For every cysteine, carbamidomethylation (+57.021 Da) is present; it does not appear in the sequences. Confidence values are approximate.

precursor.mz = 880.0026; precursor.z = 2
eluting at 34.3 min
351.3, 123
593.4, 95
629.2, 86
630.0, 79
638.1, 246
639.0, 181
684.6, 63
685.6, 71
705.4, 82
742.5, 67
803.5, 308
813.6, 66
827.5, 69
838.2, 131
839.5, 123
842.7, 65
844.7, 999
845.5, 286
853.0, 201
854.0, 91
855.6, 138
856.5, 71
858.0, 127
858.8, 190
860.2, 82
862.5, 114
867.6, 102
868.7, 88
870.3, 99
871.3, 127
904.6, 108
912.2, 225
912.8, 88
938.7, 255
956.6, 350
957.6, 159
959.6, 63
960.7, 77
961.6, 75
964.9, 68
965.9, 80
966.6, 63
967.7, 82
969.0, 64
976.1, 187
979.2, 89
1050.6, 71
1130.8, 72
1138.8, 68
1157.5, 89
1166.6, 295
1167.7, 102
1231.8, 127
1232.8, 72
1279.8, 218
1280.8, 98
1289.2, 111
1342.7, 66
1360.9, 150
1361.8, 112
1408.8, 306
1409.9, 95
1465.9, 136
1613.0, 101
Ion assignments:
ion	m/z
y3 +GFK	351.3
y5 +IE	593.4
y7 +PI	803.5
y8 +T	904.6
y10 +IL	1130.8
y11 +T	1231.8
y12 +E	1360.9
b6	742.5
b7 +L	855.6
b8 +T	956.6
b11 +PII	1279.8
b12 +E	1408.8
b13 +G	1465.9
b14 +F	1613.0
y12-H2O	1342.7
a7	827.5
a10	1138.8
p-H2O(2+)	871.3
b7 13C	856.5
b8 13C	957.6
y11 13C	1232.8
b11 13C	1280.8
y12 13C	1361.8
b12 13C	1409.9
Shortlist: {"RIEETILTPIIEGFK": "very high, 99%"}
Modified residues: none; Error: -1.2 ppm; Bond coverage: 11 of 14; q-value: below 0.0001; Source protein: Phosphoribosylamine--glycine ligase (purD, A0AAC9W3Q1); Protein's organism: Eubacterium limosum; Neutral mass: 1757.991 Da

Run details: Sample organism: Eubacterium limosum. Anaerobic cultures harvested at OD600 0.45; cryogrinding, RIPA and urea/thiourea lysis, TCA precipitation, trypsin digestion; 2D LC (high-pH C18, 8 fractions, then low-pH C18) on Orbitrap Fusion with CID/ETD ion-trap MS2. Sample details: strain: ATCC 8486; material: cells; medium: defined medium with 50 mM proline betaine; treatment: growth substrate proline betaine. Enzyme: trypsin. What were the spectra measured on? Orbitrap Fusion. MS2 resolution: low (0.5 m/z tolerance).